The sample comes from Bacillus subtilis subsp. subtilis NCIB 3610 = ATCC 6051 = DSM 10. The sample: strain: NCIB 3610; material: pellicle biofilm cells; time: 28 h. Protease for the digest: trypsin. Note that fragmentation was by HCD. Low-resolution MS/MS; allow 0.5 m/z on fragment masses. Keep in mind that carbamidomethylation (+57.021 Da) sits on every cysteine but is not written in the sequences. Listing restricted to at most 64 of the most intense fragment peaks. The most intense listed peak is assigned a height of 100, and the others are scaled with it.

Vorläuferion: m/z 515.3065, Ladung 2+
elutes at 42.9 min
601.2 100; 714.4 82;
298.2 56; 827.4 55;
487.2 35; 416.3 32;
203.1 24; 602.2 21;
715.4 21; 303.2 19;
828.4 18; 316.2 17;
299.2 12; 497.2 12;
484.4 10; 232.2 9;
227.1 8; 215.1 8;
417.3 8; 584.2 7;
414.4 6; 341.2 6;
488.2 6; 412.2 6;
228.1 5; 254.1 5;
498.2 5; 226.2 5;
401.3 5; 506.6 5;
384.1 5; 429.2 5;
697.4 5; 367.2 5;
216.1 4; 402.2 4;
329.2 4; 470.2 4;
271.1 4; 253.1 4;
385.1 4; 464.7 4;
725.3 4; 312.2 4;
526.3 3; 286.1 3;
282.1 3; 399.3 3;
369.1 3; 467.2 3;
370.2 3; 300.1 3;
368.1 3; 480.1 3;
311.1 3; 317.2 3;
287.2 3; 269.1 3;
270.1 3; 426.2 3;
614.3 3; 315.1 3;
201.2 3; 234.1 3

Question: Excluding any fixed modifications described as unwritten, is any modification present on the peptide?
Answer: No, none to report.

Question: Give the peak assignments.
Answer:
- y2 +GR, 232.2
- y3 +A, 303.2
- y4 +L, 416.3
- y5 +A, 487.2
- y6 +N, 601.2
- y7 +L, 714.4
- y8 +L, 827.4
- b2 +TT, 203.1
- b3 +L, 316.2
- b6 +LNA, 614.3
- y2-NH3, 215.1
- y3-NH3, 286.1
- y4-NH3, 399.3
- y7-NH3, 697.4
- b3-H2O, 298.2
- b5-NH3, 526.3
- a4, 401.3
- y4 isotope, 417.3
- y5 isotope, 488.2
- y6 isotope, 602.2
- y7 isotope, 715.4
- y8 isotope, 828.4

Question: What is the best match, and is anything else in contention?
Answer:
- TTLLNALAGR (near certain, 99%)

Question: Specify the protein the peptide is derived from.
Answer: Uncharacterized ABC transporter ATP-binding protein YfmR (yfmR, O06476), residues 358 to 367.

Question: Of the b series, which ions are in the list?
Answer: b2, b3 and b6.

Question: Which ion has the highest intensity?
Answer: m/z 601.2 is identified as y6, representing the last 6 residues (NALAGR), charge 1+.